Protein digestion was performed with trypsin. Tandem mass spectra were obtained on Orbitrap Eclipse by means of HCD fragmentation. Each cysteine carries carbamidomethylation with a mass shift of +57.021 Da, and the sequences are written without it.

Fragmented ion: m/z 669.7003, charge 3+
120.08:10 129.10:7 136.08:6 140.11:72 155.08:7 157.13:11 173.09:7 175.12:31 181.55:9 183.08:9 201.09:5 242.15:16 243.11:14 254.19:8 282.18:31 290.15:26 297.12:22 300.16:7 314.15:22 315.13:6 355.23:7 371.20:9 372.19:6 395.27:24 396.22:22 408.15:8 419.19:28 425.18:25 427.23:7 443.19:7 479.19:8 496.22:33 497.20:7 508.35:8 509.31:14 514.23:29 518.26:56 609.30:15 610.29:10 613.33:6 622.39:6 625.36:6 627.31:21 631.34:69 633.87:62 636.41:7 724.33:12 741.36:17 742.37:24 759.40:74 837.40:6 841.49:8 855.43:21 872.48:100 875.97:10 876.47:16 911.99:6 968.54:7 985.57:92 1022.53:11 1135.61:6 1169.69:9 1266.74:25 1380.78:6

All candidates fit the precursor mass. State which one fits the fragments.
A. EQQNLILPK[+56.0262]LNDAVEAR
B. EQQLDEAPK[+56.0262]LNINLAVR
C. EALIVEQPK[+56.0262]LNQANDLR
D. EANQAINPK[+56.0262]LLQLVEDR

D.

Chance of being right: 90%
Fragment ions: 175.12 y1, 290.15 y2, 419.19 y3, 518.26 y4, 631.34 y5, 759.40 y6, 872.48 y7, 985.57 y8, 1169.69 y9, 1266.74 y10, 633.87 y10++, 1380.78 y11, 201.09 b2, 315.13 b3, 443.19 b4, 514.23 b5, 627.31 b6, 741.36 b7, 1022.53 b9, 1135.61 b10, 613.33 y5-H2O, 742.37 y6-NH3, 371.20 y6-H2O++, 968.54 y8-NH3, 625.36 y10-NH3++, 183.08 b2-H2O, 297.12 b3-H2O, 425.18 b4-H2O, 496.22 b5-H2O, 497.20 b5-NH3, 609.30 b6-H2O, 610.29 b6-NH3, 724.33 b7-NH3, 173.09 a2, 242.15 internal-LQ, 243.11 internal-NQ, 254.19 internal-PK[+56.0262]-CO, 282.18 internal-PK[+56.0262], 314.15 internal-ANQ, 355.23 internal-LLQ, 395.27 internal-PK[+56.0262]L, 396.22 internal-NPK[+56.0262], 427.23 internal-NQAI, 508.35 internal-PK[+56.0262]LL, 509.31 internal-INPK[+56.0262], 636.41 internal-PK[+56.0262]LLQ